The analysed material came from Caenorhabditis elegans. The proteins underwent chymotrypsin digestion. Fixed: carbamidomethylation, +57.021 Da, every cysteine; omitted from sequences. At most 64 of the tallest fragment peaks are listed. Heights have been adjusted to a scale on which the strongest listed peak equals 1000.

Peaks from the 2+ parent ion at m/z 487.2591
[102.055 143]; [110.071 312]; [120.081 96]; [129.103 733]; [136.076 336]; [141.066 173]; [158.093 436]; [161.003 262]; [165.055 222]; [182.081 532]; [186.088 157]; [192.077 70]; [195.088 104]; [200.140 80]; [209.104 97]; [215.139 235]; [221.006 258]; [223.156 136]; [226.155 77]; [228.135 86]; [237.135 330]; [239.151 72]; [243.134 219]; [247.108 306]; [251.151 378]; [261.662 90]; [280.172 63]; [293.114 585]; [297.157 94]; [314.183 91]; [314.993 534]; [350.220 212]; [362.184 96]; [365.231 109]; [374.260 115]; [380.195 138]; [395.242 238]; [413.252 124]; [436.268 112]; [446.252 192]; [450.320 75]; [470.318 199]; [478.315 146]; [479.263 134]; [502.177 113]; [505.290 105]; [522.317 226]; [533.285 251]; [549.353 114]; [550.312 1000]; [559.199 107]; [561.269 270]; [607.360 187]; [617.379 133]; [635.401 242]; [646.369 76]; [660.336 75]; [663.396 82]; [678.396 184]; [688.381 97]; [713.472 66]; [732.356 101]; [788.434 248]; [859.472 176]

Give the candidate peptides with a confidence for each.
#1 NAKVHLEY, almost certain

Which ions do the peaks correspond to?
550.312 -> b5, 293.114 -> y2-H2O, 182.081 -> y1, 158.093 -> a2, 136.076 -> imm(Y), 110.071 -> imm(H), 561.269 -> y4, 533.285 -> b5-NH3, 788.434 -> y6, 635.401 -> a6, 395.242 -> b4-H2O, 522.317 -> a5, 350.220 -> int. VHL, 859.472 -> y7, 186.088 -> b2, 478.315 -> int. KVHL, 102.055 -> imm(E), 380.195 -> int. HLE, 479.263 -> int. VHLE, 413.252 -> b4, 436.268 -> int. AKVH, 365.231 -> int. KVH, 362.184 -> int. HLE-H2O, 297.157 -> b3-NH3, 314.183 -> b3, 663.396 -> b6, 646.369 -> b6-NH3, 660.336 -> y5

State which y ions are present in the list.
y1, y4, y5, y6 and y7.

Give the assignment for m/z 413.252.
The m/z 413.252 peak is b4, meaning the first 4 residues (NAKV), charge 1+.